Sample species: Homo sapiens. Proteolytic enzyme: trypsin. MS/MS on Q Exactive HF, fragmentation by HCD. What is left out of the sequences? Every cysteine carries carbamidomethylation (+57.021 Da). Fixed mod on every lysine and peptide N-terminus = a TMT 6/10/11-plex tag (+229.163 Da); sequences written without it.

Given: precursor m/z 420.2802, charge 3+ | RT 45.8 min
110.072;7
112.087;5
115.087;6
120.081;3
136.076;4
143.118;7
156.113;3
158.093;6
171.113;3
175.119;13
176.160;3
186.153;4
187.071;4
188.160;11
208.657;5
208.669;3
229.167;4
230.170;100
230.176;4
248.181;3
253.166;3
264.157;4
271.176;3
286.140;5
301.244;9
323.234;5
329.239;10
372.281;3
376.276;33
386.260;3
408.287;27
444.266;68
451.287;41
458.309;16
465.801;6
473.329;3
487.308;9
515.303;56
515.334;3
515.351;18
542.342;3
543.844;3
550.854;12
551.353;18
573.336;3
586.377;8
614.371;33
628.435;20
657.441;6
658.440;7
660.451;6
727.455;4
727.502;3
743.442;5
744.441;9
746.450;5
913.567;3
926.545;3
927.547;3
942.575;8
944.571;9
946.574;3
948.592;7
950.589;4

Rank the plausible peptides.
- VDAVIRK (0.99)

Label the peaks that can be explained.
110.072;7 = ?
112.087;5 = imm R-NH3
115.087;6 = ?
120.081;3 = ?
136.076;4 = ?
143.118;7 = int. AV-CO
156.113;3 = ?
158.093;6 = ?
171.113;3 = int. AV
175.119;13 = ?
176.160;3 = ?
186.153;4 = ?
187.071;4 = int. DA
188.160;11 = ?
208.657;5 = ?
208.669;3 = ?
229.167;4 = ?
230.170;100 = cleaved tag
230.176;4 = ?
248.181;3 = ?
253.166;3 = ?
264.157;4 = ?
271.176;3 = ?
286.140;5 = int. DAV
301.244;9 = a1
323.234;5 = y3++
329.239;10 = b1
372.281;3 = ?
376.276;33 = y1
386.260;3 = ?
408.287;27 = y5++
444.266;68 = b2
451.287;41 = ?
458.309;16 = ?
465.801;6 = y6++
473.329;3 = ?
487.308;9 = a3
515.303;56 = b3
515.334;3 = ?
515.351;18 = y2-NH3
542.342;3 = ?
543.844;3 = ?
550.854;12 = ?
551.353;18 = ?
573.336;3 = ?
586.377;8 = a4
614.371;33 = b4
628.435;20 = y3-NH3
657.441;6 = ?
658.440;7 = ?
660.451;6 = ?
727.455;4 = b5
727.502;3 = y4-NH3
743.442;5 = ?
744.441;9 = ?
746.450;5 = ?
913.567;3 = y6-NH3
926.545;3 = ?
927.547;3 = ?
942.575;8 = ?
944.571;9 = ?
946.574;3 = ?
948.592;7 = ?
950.589;4 = ?

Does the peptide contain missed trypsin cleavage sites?
1 (after R6).

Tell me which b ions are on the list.
b1, b2, b3, b4 and b5.

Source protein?
Stalled ribosome sensor GCN1 (GCN1, Q92616), residues 2419 to 2425.

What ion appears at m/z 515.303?
m/z 515.303 is labelled b3, which refers to the first 3 residues (VDA), charge 1+.